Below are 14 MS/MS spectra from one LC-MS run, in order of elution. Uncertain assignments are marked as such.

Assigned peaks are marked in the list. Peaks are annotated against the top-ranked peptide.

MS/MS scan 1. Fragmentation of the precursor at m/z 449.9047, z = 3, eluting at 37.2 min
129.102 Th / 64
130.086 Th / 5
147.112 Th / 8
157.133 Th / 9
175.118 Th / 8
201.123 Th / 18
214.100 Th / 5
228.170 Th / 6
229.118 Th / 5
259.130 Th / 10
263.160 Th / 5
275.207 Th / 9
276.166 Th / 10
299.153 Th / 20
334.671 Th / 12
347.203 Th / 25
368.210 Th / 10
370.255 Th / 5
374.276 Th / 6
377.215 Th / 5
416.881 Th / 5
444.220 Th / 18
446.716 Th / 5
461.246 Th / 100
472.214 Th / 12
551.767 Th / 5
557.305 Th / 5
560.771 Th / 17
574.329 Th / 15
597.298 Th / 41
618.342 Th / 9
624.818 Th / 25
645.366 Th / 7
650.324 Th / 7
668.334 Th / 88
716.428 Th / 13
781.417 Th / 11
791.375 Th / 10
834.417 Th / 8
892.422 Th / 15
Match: none found

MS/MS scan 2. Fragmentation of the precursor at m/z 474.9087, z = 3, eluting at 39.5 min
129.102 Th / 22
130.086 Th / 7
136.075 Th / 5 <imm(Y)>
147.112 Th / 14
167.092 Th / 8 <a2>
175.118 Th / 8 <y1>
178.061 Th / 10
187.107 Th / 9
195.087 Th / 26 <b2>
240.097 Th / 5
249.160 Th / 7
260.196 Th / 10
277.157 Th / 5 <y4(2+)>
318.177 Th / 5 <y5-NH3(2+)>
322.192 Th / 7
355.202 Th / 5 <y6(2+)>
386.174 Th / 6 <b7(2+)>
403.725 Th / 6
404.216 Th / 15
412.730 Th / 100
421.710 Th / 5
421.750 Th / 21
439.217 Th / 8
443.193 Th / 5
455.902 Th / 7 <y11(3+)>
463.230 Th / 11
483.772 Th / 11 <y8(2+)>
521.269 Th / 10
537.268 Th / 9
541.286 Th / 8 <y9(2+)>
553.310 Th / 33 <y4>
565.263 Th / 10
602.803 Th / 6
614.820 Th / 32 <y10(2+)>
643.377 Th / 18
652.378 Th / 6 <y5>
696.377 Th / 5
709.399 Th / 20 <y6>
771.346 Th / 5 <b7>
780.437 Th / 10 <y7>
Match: GHFDK[+58.0055]AGVSYKR, probability 75%

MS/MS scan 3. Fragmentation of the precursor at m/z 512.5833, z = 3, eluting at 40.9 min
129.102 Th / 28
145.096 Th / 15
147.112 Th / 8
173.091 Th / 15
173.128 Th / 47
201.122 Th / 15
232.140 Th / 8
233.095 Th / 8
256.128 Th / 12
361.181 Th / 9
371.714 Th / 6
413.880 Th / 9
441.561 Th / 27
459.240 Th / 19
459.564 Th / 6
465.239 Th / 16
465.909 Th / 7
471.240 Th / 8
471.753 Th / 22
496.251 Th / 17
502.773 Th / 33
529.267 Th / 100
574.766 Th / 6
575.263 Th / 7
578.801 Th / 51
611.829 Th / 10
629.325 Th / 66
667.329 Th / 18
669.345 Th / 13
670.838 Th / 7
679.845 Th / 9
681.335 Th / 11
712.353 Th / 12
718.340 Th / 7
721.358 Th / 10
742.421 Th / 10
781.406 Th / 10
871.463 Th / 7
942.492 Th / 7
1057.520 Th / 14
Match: no peptide assigned

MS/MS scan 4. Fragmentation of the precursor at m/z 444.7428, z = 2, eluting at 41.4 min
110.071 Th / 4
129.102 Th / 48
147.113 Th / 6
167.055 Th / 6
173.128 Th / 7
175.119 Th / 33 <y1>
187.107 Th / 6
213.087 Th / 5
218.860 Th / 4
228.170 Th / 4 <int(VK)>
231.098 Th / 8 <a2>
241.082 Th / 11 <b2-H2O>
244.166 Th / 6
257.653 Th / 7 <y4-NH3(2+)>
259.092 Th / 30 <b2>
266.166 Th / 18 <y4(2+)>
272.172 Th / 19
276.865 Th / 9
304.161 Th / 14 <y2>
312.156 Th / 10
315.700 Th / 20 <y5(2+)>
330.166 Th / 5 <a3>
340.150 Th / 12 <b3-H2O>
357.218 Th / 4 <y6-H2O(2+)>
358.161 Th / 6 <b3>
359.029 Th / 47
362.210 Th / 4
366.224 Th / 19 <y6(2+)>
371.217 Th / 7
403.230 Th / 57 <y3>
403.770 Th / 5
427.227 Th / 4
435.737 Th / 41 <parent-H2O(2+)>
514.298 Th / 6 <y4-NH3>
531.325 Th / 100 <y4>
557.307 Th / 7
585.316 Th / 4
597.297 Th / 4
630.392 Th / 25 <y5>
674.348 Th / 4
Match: [+27.9949]-ETVKVER, probability 85%
Modified residues: formylation on the N-terminus | Bond coverage: 6 of 6

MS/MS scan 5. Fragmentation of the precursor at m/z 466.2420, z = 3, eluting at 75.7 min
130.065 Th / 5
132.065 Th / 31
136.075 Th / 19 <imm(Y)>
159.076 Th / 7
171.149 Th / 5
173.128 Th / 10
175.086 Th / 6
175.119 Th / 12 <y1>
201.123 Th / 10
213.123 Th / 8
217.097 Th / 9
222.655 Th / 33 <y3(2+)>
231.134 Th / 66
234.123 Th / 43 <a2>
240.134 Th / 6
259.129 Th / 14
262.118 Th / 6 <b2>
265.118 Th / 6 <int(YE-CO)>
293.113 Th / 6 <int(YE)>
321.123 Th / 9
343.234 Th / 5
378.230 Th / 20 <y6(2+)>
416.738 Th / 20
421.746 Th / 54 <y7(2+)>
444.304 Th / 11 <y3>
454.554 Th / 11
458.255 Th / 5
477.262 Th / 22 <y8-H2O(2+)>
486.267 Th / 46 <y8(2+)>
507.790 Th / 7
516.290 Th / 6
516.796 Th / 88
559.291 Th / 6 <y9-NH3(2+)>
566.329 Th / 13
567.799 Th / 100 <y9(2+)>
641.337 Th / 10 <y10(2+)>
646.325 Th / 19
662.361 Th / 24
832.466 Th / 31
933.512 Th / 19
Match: NFYESPVDIRR via the M+1 peak, probability 99%
Modified residues: none | Bond coverage: 7 of 10

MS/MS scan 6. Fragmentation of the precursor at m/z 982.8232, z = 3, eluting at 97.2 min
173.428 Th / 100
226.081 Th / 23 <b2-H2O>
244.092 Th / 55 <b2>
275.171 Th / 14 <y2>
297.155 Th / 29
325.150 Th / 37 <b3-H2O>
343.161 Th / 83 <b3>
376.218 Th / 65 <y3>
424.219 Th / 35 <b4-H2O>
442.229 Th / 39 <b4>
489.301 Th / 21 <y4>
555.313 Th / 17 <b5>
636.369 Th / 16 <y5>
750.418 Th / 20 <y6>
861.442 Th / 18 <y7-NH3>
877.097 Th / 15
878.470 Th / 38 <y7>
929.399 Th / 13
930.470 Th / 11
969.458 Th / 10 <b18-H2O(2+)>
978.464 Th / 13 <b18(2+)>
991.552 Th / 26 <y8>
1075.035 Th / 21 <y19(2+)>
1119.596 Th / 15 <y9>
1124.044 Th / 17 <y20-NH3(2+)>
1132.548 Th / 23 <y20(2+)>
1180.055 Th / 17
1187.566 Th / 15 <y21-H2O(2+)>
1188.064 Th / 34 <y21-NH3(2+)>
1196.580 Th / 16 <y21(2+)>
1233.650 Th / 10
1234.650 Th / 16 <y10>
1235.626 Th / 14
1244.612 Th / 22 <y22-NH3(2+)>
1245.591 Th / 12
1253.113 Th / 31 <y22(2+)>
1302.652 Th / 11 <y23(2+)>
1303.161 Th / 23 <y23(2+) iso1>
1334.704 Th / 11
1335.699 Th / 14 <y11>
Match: ENVVIQDGKGDQAEQTN[+0.9840]QIQNFITQK, probability 65% or ENVVIQDGKGDQAEQ[+0.9840]TNQIQNFITQK, probability 10% or ENVVIQDGKGDQ[+0.9840]AEQTNQIQNFITQK, probability 10%

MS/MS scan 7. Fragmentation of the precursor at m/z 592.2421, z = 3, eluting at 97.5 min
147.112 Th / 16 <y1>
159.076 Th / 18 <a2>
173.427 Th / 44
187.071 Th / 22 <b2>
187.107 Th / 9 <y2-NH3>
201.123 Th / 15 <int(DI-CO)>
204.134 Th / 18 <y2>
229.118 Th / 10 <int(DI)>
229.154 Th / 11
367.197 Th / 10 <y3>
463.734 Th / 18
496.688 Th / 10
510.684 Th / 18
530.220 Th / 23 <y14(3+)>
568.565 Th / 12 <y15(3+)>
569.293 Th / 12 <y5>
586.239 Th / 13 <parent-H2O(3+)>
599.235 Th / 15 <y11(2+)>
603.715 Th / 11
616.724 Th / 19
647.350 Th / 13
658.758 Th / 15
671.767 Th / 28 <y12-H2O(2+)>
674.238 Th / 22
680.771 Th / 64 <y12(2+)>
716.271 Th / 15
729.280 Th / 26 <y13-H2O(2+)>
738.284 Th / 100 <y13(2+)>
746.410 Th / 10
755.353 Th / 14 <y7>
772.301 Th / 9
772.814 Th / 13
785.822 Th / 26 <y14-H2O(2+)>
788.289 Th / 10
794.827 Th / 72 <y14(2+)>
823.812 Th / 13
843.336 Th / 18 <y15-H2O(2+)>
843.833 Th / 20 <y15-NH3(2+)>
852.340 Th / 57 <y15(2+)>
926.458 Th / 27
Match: ADIDYGFAEADTTYGK and a calcium ion in place of two protons (+37.947 Da), position not fixed by the fragments, probability 90%

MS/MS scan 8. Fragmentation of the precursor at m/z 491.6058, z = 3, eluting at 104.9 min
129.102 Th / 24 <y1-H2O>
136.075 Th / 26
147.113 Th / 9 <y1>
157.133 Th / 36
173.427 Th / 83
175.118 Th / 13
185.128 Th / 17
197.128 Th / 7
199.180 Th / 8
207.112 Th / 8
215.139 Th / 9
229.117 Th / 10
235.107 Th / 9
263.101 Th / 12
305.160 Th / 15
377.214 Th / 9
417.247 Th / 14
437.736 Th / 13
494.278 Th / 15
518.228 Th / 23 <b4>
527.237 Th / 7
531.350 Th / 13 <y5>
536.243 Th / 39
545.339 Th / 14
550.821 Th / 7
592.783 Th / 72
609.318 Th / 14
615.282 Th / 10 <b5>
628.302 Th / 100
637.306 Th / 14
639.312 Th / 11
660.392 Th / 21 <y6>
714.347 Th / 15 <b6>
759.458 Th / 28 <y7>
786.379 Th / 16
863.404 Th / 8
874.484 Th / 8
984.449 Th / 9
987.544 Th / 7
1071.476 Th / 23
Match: K[+58.0055]LGC[+58.0055]PVVEISALK, probability 35%

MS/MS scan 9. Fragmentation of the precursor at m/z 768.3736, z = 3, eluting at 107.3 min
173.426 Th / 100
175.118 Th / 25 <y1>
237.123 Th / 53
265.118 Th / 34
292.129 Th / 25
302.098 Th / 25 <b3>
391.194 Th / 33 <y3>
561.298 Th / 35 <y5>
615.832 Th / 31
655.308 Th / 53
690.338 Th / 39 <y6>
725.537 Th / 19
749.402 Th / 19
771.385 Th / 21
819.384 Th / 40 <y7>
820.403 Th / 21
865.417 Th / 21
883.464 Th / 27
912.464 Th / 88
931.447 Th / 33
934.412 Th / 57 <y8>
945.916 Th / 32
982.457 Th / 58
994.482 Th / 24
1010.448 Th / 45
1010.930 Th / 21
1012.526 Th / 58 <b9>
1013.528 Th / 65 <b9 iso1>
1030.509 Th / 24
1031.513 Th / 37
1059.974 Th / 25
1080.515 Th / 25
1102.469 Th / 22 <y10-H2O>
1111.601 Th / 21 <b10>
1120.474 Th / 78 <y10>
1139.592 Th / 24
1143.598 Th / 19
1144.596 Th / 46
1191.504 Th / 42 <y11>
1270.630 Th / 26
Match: DGEVLKQIEVAGEDEEGLTDR via the M+1 peak, probability 99%
Modified residues: none | Bond coverage: 10 of 20

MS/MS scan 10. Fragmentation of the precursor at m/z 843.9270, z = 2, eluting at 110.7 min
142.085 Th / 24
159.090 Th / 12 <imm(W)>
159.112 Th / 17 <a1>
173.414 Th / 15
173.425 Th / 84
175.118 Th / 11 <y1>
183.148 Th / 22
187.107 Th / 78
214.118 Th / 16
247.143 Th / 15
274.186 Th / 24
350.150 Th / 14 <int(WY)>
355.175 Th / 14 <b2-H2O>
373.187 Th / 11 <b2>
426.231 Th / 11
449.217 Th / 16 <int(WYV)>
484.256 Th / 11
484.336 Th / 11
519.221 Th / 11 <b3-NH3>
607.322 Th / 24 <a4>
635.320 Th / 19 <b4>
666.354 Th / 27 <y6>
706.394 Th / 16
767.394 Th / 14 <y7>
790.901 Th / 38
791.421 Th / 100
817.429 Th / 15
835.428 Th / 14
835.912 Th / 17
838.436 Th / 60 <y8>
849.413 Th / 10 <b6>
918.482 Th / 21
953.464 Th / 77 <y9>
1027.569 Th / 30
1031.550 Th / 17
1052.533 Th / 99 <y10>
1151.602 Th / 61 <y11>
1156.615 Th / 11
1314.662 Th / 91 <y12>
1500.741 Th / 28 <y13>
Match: K[+58.0055]WYVVDATGYTLGR, probability 75%

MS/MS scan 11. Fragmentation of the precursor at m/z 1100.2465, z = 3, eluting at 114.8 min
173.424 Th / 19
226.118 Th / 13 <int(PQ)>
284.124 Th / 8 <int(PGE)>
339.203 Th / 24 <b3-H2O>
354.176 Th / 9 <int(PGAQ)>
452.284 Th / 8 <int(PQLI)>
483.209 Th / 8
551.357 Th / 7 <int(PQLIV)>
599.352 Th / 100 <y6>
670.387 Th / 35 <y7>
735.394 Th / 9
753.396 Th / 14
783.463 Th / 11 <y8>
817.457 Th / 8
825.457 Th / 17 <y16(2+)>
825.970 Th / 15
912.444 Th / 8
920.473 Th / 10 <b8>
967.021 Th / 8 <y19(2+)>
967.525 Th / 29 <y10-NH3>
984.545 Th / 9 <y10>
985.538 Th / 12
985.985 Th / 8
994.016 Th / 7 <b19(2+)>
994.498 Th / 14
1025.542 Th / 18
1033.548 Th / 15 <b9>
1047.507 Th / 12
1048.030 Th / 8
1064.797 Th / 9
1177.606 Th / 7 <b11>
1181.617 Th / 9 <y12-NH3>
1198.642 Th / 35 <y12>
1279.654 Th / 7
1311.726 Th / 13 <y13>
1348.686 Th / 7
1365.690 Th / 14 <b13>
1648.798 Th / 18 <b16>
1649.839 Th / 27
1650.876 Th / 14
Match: KVEFVSETIGSTSPGEPQLIVDNSLAPGAQVK via the M+1 peak, probability 90%
Modified residues: none | Bond coverage: 11 of 31

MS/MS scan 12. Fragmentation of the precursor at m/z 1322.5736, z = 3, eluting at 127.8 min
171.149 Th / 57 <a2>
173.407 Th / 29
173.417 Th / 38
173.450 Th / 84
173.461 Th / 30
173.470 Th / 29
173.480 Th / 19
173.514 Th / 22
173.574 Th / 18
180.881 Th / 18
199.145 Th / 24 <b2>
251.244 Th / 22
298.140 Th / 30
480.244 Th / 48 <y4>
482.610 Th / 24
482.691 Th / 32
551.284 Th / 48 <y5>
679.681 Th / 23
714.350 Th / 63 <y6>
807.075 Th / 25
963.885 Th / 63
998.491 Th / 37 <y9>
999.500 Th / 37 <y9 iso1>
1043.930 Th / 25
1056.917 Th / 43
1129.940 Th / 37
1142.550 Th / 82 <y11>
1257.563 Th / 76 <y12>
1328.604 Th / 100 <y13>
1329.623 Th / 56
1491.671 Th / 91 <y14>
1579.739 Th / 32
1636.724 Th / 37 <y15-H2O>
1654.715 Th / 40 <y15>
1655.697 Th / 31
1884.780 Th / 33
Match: VVAAEMLDRDRYDDDEDNWYYADGSGNIYAGEFK via the M+3 peak, probability 55% or VVAAEMLDRDRYDDDEDN[+0.9840]WYYADGSGNIYAGEFK via the M+2 peak, probability 30%

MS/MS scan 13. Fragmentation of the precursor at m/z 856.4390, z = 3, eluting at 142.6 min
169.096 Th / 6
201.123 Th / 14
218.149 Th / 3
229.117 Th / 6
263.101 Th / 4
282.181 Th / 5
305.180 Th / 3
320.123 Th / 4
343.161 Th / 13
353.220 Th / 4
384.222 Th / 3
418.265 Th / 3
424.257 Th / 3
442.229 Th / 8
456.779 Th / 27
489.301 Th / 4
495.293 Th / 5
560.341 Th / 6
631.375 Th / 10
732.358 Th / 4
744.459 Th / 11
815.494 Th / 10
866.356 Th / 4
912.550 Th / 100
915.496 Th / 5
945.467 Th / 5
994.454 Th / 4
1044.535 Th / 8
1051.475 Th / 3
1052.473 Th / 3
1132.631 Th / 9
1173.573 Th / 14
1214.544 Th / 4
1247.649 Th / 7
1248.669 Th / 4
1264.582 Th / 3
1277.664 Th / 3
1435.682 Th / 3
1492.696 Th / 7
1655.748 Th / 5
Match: unidentified

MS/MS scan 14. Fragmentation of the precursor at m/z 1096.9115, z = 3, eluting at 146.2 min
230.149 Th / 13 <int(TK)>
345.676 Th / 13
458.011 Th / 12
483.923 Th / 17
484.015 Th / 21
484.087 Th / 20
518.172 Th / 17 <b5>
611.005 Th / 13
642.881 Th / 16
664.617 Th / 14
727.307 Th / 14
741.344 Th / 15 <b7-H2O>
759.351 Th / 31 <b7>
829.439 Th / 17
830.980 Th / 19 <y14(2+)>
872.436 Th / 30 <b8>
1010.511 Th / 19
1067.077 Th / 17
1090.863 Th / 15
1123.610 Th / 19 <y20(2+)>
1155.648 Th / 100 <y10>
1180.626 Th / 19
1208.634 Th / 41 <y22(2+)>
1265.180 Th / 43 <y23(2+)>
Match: SEDADKILGLNIGADDYITKPFNPLELVAR via the M+1 peak, probability 60%

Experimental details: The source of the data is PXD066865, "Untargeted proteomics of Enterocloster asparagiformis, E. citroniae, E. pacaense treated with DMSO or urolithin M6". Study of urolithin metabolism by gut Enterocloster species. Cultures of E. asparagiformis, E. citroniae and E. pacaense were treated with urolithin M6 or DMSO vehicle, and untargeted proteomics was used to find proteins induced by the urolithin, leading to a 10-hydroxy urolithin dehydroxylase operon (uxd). Sample details: material: cell lysate; treatment: vehicle (DMSO); time: 4 h. The digest was prepared with trypsin. What were the spectra measured on? Orbitrap Fusion.